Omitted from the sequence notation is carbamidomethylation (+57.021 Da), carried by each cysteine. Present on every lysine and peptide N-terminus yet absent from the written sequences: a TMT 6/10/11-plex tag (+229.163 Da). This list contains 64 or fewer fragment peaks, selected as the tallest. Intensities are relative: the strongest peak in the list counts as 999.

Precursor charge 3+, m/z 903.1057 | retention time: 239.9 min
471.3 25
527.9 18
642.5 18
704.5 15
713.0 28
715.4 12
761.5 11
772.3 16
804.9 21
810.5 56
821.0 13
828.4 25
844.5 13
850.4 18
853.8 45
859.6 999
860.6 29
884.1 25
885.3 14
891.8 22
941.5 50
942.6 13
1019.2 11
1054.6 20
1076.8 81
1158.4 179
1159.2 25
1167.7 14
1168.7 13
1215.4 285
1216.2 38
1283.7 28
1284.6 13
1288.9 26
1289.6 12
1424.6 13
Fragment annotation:
1424.6  y11
713.0  y11^2+
884.1  y14^2+
828.4  b5
941.5  b6
471.3  b6^2+
1054.6  b7
1283.7  b9
1076.8  b16^2+
1158.4  b17^2+
1215.4  b18^2+
1288.9  b19^2+
859.6  b19^3+
810.5  b5-H2O
942.6  b6 isotope
1284.6  b9 isotope
Candidate: EIENLILNDPDFQHEDYNFL
Certainty: 99%
Close rivals: n/a
PTMs: only the fixed ones; Calculated mass: 2706.3016 Da; Backbone bonds with an ion: 8 of 19; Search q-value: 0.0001; Source protein: Peroxisomal acyl-coenzyme A oxidase 1 (Acox1, P07872); Protein's organism: Rattus norvegicus; Neutral mass: 2706.295 Da; Peptide ends: one end was not made by the enzyme; Residues whose order the peaks leave open: E1-L5, N8-D9, P10-D16

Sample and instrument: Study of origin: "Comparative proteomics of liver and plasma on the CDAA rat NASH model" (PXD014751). The sample analysed here came from Rattus norvegicus. The sample: strain: Han Wistar (RjHan:WI); time: 12 weeks on diet; diet: CDAA and CSAA animals mixed in one TMT plex. Enzyme used for proteolysis: trypsin. The measurements used Orbitrap Fusion Lumos as the mass spectrometer and CID for fragmentation. Fragment masses are of low resolution, good to about 0.5 m/z.